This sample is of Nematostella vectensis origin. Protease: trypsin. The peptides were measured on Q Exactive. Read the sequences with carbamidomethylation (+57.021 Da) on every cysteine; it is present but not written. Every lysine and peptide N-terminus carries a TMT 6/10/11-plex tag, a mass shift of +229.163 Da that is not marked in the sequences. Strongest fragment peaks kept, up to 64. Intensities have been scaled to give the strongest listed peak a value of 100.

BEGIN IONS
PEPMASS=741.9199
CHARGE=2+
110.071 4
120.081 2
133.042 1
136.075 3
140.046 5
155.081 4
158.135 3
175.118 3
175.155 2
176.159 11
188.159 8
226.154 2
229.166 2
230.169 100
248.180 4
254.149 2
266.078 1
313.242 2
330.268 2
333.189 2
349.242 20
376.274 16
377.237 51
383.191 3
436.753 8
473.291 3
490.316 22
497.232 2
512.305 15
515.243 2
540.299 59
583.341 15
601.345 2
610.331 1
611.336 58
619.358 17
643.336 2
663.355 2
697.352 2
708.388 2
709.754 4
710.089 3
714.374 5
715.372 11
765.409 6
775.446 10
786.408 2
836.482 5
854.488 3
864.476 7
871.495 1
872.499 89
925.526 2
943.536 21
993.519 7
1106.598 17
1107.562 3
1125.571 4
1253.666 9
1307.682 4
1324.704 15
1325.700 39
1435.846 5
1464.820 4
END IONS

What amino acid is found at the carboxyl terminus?
K (lysine).

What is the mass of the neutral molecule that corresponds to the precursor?
Evaluating 2 × (m/z − 1.00728) gives 1481.825 Da.

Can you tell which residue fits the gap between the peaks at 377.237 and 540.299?
Gap 163.062: tyrosine (Y), residue mass 163.063.

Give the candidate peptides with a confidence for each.
FYAPGVENK
Estimated probability: 99%
Lower-ranked matches: none

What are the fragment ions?
- y1, 376.274
- y2, 490.316
- y3, 619.358
- y5, 775.446
- y6, 872.499
- y6 2+, 436.753
- y7, 943.536
- y8, 1106.598
- b1, 377.237
- b2, 540.299
- b3, 611.336
- b4, 708.388
- b5, 765.409
- b6, 864.476
- b7, 993.519
- b8, 1107.562
- y2-NH3, 473.291
- y3-H2O, 601.345
- y6-H2O, 854.488
- y7-H2O, 925.526
- a1, 349.242
- a2, 512.305
- a3, 583.341
- a6, 836.482
- internal PG, 155.081
- internal PGV, 254.149
- internal PGVE, 383.191
- internal PGVEN, 497.232
- imm. F, 120.081
- imm. Y, 136.075
- whole tag, 230.169